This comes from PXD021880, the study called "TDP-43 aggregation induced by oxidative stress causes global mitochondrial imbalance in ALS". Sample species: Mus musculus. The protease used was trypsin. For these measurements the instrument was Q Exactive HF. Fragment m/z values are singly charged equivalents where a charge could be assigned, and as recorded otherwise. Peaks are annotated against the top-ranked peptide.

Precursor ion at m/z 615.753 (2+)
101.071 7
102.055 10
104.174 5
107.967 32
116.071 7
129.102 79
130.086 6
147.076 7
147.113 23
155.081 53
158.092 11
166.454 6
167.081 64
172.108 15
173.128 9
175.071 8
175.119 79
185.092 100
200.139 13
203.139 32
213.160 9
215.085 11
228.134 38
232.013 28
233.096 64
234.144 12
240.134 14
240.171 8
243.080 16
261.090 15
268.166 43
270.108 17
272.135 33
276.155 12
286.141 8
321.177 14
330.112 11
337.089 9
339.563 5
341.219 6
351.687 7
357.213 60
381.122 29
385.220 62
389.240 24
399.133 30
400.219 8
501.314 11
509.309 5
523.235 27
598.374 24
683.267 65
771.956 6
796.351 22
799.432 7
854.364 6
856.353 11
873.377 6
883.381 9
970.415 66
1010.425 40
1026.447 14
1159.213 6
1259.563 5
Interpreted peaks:
ion	m/z
y1 +K	147.113
y2 +S	234.144
y3 +S	321.177
y5 +SD	523.235
y6 +C(cam)	683.267
y7 +L	796.351
y8 +S	883.381
y9 +S	970.415
b2 +EM	261.090
y1-H2O	129.102
y1-NH3	130.086
b2-H2O	243.080
b3-H2O	330.112
a1	102.055
a2	233.096
Top candidate: EMSSLC(cam)SDSSK (high)
Calculated mass: 1229.4904 Da | Bond coverage: 8 of 10